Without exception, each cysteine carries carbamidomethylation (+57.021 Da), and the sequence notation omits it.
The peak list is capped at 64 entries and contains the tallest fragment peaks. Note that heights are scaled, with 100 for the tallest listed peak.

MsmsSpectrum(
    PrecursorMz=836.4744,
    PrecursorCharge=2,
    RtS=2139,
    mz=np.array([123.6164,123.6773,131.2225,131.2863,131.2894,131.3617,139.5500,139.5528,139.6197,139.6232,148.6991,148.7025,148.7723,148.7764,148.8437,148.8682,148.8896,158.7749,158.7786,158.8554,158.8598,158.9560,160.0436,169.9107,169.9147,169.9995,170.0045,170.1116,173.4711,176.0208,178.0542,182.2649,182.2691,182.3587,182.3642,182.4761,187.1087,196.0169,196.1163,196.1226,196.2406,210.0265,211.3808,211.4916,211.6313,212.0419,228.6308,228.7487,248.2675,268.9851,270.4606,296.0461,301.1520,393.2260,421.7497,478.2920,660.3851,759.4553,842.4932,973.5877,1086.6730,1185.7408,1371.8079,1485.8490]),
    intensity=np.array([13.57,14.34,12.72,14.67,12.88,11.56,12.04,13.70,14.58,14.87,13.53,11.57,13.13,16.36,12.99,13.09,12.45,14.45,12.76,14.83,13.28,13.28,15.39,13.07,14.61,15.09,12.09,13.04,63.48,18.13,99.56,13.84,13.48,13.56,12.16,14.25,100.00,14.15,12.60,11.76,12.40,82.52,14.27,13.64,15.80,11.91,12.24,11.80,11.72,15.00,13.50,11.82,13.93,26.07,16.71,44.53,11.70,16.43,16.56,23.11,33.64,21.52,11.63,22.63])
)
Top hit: HGVVPGLVTILVGENPA
Certainty: almost certain
PTMs: none
Chemical formula: C76H126N20O22
Calculated mass: 1670.9356 Da
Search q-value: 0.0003
Protein match: Bifunctional protein FolD (folD, Q1Q648)
Location: 30-46
Observed mass: 1670.934 Da
Peptide ends: one end was not made by the enzyme
Assigned peaks:
- 187.1087: y2
- 478.2920: b10-H2O^2
- 1086.6730: b11
- 393.2260: b4
- 973.5877: b10
- 1485.8490: b15
- 1185.7408: b12
- 421.7497: b9-H2O^2
- 842.4932: b9-H2O
- 759.4553: b8
- 301.1520: y3
- 660.3851: b7
- 1371.8079: b14

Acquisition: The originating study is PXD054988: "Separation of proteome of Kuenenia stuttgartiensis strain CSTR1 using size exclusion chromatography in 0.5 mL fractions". The sample material stems from Candidatus Kuenenia stuttgartensis. Sample conditions: run type: fraction series; strain: CSTR1; material: cell extract; extract: size exclusion fraction F17 (0.5 mL); fraction: F17. The digestion used trypsin. Instrument: Orbitrap Fusion (fragmentation by HCD).